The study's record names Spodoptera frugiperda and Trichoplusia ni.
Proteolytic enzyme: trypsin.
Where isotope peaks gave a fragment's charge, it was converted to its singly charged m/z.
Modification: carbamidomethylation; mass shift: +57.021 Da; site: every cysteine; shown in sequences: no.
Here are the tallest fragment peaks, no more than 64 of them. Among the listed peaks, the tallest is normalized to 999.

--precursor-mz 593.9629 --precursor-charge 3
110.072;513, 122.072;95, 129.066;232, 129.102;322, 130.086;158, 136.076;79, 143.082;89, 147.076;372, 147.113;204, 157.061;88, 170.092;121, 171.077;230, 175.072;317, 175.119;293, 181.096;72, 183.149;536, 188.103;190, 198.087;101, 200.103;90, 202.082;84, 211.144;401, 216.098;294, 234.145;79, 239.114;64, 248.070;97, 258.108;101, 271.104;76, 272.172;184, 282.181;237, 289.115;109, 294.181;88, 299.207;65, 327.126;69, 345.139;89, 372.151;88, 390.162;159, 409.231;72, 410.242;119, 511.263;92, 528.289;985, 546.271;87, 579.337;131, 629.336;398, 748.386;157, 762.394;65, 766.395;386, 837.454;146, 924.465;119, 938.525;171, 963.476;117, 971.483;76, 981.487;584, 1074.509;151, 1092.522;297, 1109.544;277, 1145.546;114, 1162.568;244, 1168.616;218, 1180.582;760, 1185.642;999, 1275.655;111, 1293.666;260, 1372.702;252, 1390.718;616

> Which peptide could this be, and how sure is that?
1. SSNTPLAQGSAHTPQQR: 0.99

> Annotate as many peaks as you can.
| m/z | ion |
|---|---|
| 110.072 | immonium H |
| 147.076 | a2+ |
| 157.061 | b2-H2O+ |
| 175.072 | b2+ |
| 175.119 | y1+ |
| 183.149 | PL-CO internal |
| 188.103 | NT-CO internal |
| 198.087 | NT-H2O internal |
| 200.103 | AQ internal |
| 202.082 | SN internal |
| 211.144 | PL internal |
| 216.098 | NT internal |
| 239.114 | HT internal |
| 271.104 | b3-H2O+ |
| 282.181 | PLA internal |
| 289.115 | b3+ |
| 372.151 | b4-H2O+ |
| 390.162 | b4+ |
| 410.242 | PLAQ internal |
| 511.263 | y4-NH3+ |
| 528.289 | y4+ |
| 546.271 | y10-H2O++ |
| 629.336 | y5+ |
| 748.386 | y6-H2O+ |
| 766.395 | y6+ |
| 924.465 | y8+ |
| 963.476 | y9-H2O+ |
| 981.487 | y9+ |
| 1092.522 | y10-NH3+ |
| 1109.544 | y10+ |
| 1162.568 | y11-H2O+ |
| 1180.582 | y11+ |
| 1275.655 | y12-H2O+ |
| 1293.666 | y12+ |
| 1372.702 | y13-H2O+ |
| 1390.718 | y13+ |

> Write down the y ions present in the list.
y1, y4, y5, y6, y8, y9, y10, y11, y12 and y13.

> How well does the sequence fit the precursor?
Calc. m/z 593.9626, error +0.5 ppm.

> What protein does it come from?
SFRICE_003202 (SFRICE_003202, A0A2H1VJH6, Spodoptera frugiperda), residues 473 to 489 (shared; other genes: 2).